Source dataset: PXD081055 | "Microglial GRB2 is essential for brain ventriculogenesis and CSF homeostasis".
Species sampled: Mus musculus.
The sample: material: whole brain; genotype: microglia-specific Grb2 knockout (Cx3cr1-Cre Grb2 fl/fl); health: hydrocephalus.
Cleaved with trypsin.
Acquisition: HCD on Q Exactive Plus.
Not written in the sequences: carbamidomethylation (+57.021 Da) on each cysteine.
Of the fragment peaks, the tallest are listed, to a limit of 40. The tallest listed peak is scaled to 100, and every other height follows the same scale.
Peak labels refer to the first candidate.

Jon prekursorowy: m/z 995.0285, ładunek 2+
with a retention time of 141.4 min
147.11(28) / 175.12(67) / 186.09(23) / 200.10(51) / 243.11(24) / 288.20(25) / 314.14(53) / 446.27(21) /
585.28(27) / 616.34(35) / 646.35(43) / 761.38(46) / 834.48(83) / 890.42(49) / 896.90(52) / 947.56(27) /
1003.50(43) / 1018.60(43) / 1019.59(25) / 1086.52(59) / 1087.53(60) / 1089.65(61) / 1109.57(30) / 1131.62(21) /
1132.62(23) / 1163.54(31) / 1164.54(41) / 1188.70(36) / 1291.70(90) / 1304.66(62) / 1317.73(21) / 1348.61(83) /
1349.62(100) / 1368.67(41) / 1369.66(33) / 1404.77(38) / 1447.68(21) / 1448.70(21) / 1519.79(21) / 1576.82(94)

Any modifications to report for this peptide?
Modifications to report: none.

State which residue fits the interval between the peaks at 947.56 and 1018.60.
The peaks are 71.04 apart, matching alanine (A) with residue mass 71.04.

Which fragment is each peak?
y15 at 1576.82, y7 at 834.48, y1 at 175.12, y10 at 1089.65, b3 at 314.14, b2 at 200.10, y9 at 1018.60, y13 at 1404.77, y11 at 1188.70, y8 at 947.56, y2 at 288.20, y12 at 1317.73, y14 at 1519.79

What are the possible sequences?
AQNVGDSEVAAIGQLTFLR
Probability correct: 99%